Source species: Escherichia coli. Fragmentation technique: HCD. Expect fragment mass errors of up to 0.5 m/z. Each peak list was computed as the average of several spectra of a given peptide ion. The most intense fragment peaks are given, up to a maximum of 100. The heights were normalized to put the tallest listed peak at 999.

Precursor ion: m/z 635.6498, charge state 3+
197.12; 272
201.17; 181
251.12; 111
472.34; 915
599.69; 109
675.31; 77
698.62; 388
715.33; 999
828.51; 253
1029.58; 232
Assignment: QDIADYVASNIQDPLSR
Certainty: strong, 90%
Modified residues: none | Cleavages seen: 4 of 16 | From protein: Probable aminoglycoside efflux pump (acrD, P24177) | Residues: 152-168 | Residues the ladder does not order: Q1-A8, S9-N10, Q12-D13, P14-R17
Annotation: y6 at 715.33 | y4 at 472.34 | y7 at 828.51 | y9 at 1029.58